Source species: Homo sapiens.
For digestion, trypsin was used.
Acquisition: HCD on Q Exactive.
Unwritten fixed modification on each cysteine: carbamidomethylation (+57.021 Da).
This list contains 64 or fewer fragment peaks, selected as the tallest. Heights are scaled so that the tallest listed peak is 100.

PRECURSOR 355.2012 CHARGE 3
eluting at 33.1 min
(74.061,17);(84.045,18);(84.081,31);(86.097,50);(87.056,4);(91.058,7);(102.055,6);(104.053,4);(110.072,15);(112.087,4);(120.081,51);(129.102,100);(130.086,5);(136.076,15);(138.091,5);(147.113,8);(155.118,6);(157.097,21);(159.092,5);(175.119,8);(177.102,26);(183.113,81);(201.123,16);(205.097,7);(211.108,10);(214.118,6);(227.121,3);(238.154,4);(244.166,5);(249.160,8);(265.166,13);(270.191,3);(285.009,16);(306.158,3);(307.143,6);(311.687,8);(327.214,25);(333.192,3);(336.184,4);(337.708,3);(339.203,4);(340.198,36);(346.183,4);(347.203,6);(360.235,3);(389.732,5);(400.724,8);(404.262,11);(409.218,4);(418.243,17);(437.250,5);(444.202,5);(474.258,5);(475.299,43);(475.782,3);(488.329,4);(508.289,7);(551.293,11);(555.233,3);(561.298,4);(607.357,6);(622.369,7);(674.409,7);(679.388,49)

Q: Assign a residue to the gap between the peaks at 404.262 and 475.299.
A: The gap is 71.037, which matches alanine (A), residue mass 71.037.

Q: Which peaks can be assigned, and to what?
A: 74.061 [y1²⁺] | 84.045 [imm(E-H2O)] | 84.081 [imm(K-NH3)] | 102.055 [a1] | 112.087 [imm(R-NH3)] | 120.081 [imm(F)] | 129.102 [y1-H2O] | 130.086 [y1-NH3] | 147.113 [y1] | 201.123 [a2] | 211.108 [b2-H2O] | 214.118 [int(GVG)] | 238.154 [y4²⁺] | 311.687 [y5²⁺] | 340.198 [y6²⁺] | 389.732 [y7²⁺] | 404.262 [y3] | 418.243 [y8²⁺] | 475.299 [y4] | 622.369 [y5] | 679.388 [y6]

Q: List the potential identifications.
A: EVGVGFATRK, almost certain

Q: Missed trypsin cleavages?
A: The sequence shows 1: after R9.

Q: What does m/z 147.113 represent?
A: The peak at m/z 147.113 is assigned to y1, which represents the last residue (K), charge 1+.

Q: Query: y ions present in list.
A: y1, y3, y4, y5, y6, y7 and y8.